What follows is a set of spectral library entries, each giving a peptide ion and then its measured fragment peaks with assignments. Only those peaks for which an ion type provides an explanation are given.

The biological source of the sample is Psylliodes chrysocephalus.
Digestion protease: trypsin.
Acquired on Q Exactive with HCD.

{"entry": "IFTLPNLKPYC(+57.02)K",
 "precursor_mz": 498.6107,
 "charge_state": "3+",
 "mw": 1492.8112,
 "ms2": [[120.081, 894, "imm F"], [129.102, 423, "y1-18"], [130.086, 210, "y1-17"], [136.076, 931, "imm Y"], [147.113, 412, "y1"], [187.144, 598, "int. TL-28"], [212.102, 211, "int. PN"], [215.139, 219, "int. TL"], [231.114, 130, "int. FT-18"], [233.165, 624, "a2"], [249.124, 97, "int. FT"], [261.160, 195, "b2"], [325.187, 132, "int. LPN"], [344.198, 134, "b3-18"], [510.270, 1000, "y8^2"], [566.812, 109, "y9^2"], [567.256, 398, "y4"], [695.356, 96, "y5"], [1019.535, 349, "y8"]]}
Confidence: very high, 99%

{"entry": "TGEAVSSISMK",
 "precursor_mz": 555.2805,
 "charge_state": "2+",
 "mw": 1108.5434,
 "ms2": [[84.045, 93, "imm E-18"], [84.082, 80, "imm K-17"], [86.097, 205, "imm L/I"], [102.055, 259, "imm E"], [104.053, 66, "imm M"], [129.102, 159, "y1-18"], [130.086, 78, "y1-17"], [131.081, 221, "a2"], [143.118, 175, "int. AV-28"], [147.113, 237, "y1"], [159.076, 1000, "b2"], [171.113, 118, "int. AV"], [187.072, 221, "int. GE"], [201.087, 260, "int. EA"], [258.109, 213, "int. GEA"], [260.123, 82, "a3"], [270.110, 99, "b3-18"], [278.154, 120, "y2"], [288.119, 628, "b3"], [341.143, 102, "b4-18"], [357.177, 74, "int. GEAV"], [359.155, 456, "b4"], [365.186, 336, "y3"], [458.222, 90, "b5"], [478.269, 87, "y4"], [546.275, 118, "precursor-18^2"], [565.302, 206, "y5"], [652.333, 976, "y6"], [751.402, 496, "y7"], [822.439, 593, "y8"], [951.483, 142, "y9"], [1008.506, 119, "y10"]]}
Confidence: very high, 99%

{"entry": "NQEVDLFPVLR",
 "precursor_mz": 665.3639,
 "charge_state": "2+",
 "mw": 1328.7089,
 "ms2": [[120.081, 119, "imm F"], [175.119, 174, "y1"], [201.123, 207, "int. EV-28"], [226.082, 491, "b2-17"], [229.119, 76, "int. EV"], [243.109, 1000, "b2"], [355.124, 255, "b3-17"], [372.151, 527, "b3"], [467.299, 105, "y4-17"], [484.324, 639, "y4"], [599.337, 74, "y10-18^2"], [631.393, 448, "y5"], [744.478, 433, "y6"], [859.504, 913, "y7"], [958.572, 650, "y8"], [1087.614, 718, "y9"]]}
Confidence: very high, 99%

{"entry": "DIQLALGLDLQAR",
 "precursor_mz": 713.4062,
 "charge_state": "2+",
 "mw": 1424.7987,
 "ms2": [[101.071, 173, "imm Q"], [175.119, 148, "y1"], [201.123, 551, "a2"], [214.155, 89, "int. IQ-28"], [229.118, 329, "b2"], [242.150, 178, "int. IQ"], [286.139, 69, "int. GLD"], [313.187, 103, "int. QLA"], [357.176, 802, "b3"], [374.213, 62, "y3"], [428.213, 84, "int. DLQA"], [470.261, 350, "b4"], [487.299, 273, "y4"], [523.289, 48, "b5-18"], [541.298, 261, "b5"], [590.346, 130, "y11-18^2"], [602.326, 174, "y5"], [711.402, 45, "b7"], [715.411, 165, "y6"], [772.431, 1000, "y7"], [885.515, 695, "y8"], [956.553, 644, "y9"], [1069.636, 311, "y10"], [1197.698, 42, "y11"]]}
Confidence: very high, 99%